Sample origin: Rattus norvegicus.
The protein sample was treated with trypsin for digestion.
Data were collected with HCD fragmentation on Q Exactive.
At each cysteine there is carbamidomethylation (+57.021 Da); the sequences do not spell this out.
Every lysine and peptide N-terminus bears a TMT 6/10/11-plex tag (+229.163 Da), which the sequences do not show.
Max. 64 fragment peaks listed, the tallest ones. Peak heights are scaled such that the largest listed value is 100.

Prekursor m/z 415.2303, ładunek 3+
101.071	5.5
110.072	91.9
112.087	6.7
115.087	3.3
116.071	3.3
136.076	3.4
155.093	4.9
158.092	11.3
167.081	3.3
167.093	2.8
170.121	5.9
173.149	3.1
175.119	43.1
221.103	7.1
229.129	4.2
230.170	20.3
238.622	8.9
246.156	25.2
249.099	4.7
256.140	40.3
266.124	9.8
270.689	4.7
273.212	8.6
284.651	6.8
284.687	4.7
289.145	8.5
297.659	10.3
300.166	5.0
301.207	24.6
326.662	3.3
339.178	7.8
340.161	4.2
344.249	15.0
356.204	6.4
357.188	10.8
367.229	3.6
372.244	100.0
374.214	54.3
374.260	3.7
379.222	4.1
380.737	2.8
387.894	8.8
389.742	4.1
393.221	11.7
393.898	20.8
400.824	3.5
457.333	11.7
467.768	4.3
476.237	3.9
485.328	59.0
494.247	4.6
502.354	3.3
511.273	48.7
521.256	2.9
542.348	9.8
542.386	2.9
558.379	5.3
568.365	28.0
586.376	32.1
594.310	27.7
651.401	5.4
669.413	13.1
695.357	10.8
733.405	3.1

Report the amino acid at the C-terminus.
R, that is, arginine.

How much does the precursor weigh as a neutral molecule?
Neutral mass = 3 × (m/z − 1.00728) = 1242.669 Da.

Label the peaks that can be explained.
372.244 b2, 110.072 imm. H, 485.328 b3, 374.214 y3, 511.273 y4, 175.119 y1, 256.140 y4^2+, 586.376 b4, 568.365 b4-H2O, 594.310 y5-CH4SO, 246.156 y2, 301.207 b1, 393.898 parent-CH4SO^3+, 230.170 intact tag, 344.249 a2, 669.413 b5-CH4SO, 457.333 a3, 158.092 y1-NH3, 357.188 y3-NH3, 695.357 y6-CH4SO, 266.124 HQ internal, 273.212 a1, 112.087 imm. R-NH3, 356.204 y3-H2O, 101.071 imm. Q, 558.379 a4, 494.247 y4-NH3, 229.129 y2-NH3, 733.405 b5

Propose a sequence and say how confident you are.
AALTM[Oxidation]HQAR - high, 99%

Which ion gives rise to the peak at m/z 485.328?
The signal at m/z 485.328 is annotated b3: the first 3 residues (AAL), charge 1+.

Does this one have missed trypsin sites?
No site was missed.